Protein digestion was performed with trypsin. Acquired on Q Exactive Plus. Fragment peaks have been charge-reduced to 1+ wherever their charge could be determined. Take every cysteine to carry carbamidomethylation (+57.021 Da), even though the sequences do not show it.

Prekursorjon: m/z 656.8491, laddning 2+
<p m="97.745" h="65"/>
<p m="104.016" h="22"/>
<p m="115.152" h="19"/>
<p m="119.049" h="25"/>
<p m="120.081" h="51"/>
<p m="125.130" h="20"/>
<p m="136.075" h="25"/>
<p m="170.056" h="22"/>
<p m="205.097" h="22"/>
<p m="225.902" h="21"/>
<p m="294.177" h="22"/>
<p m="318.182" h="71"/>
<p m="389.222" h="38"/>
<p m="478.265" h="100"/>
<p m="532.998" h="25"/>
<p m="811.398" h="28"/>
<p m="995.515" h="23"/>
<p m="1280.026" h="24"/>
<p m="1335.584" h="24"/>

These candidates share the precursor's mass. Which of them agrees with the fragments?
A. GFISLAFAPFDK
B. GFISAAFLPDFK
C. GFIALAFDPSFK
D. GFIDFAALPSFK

C. b and y ions matched: 3 for A, 4 for B, 7 for C and 5 for D.

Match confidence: confident, 99%
Peak assignments: y2 (294.18), y4 (478.27), y7 (811.40), y9 (995.52), b2 (205.10), b3 (318.18), b4 (389.22), imm F (120.08)